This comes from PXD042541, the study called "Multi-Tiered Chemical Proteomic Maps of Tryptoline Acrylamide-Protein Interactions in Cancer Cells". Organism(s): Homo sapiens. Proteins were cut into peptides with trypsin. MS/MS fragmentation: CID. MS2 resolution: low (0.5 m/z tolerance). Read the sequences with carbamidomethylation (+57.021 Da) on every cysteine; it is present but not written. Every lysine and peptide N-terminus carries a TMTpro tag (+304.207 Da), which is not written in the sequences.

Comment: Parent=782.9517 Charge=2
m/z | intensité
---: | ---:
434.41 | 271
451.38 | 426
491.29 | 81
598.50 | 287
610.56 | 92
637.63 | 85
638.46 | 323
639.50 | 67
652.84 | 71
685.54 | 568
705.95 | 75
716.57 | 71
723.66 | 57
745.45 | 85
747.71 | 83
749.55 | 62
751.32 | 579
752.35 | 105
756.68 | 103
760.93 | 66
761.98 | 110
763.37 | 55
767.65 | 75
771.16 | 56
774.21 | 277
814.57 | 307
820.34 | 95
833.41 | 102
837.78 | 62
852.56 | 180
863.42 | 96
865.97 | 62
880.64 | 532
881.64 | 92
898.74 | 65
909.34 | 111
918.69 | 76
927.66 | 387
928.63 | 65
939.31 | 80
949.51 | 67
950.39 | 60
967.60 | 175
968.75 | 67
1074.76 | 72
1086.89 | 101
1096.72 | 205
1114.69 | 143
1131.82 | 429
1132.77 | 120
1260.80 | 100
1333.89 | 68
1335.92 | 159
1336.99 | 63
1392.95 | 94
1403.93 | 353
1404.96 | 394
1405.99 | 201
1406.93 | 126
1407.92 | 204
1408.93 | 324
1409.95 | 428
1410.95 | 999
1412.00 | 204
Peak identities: b1 (434.41), y1 (451.38), b2 (491.29), y2 (598.50), a3 (610.56), b3 (638.46), b3 M+1 (639.50), y3 (685.54), p-H2O^2 (774.21), y4 (814.57), a5 (852.56), b5 (880.64), b5 M+1 (881.64), y5 (927.66), y5 M+1 (928.63), b6-H2O (949.51), b6 (967.60), b6 M+1 (968.75), y6 (1074.76), b7-H2O (1096.72), b7 (1114.69), y7 (1131.82), y7 M+1 (1132.77)
Proposed sequence: EGFLESFK
Est. probability: 99%
PTMs: only the fixed ones; Formula: C61[13C]14H115N11[15N]4O20; Calculated mass: 1563.8794 Da; Error: +6.0 ppm; Intensity explained: 45%; Bonds covered: 7 of 7; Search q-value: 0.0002; Neutral mass: 1563.889 Da